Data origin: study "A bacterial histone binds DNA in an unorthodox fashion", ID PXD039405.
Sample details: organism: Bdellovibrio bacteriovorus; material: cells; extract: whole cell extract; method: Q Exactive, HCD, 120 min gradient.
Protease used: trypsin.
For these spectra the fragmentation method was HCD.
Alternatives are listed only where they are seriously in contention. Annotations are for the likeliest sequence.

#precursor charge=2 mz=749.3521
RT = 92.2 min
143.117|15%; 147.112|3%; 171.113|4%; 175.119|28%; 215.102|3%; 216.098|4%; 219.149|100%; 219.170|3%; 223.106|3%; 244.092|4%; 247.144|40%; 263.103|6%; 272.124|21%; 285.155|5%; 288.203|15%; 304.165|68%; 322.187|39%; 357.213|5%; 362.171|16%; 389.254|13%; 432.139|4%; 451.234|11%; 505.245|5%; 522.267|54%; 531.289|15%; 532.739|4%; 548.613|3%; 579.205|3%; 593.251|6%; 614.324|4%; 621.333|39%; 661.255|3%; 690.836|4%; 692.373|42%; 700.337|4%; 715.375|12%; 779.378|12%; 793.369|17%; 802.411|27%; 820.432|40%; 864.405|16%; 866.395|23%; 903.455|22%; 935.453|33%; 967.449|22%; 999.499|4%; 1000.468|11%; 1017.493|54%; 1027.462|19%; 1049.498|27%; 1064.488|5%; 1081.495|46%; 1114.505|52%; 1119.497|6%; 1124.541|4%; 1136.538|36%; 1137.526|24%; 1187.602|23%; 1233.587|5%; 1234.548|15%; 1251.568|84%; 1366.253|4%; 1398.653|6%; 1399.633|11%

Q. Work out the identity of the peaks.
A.
mz,ion
143.117,internal AV-CO
171.113,internal AV
175.119,y1
216.098,internal DQ-CO
219.149,a2
244.092,internal DQ
247.144,b2
263.103,internal FD
322.187,y2
362.171,b3
432.139,internal DSND
451.234,y3
505.245,y4-NH3
522.267,y4
621.333,y5
661.255,b6-NH3
692.373,y6
802.411,y7-H2O
820.432,y7
935.453,y8
1049.498,y9
1119.497,y10-NH3
1136.538,y10
1234.548,y11-NH3
1251.568,y11

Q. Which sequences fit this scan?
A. {"VFDSNDQAVAEFR": 0.99}
Probable co-eluting peptide: VDGISYASLSESDR, 2+, precursor 749.85. Ions: b2 215.102, b3 272.124, y5 593.251, b8 793.369, y8 864.405, y9 1027.462, y10 1114.505, y13 1399.633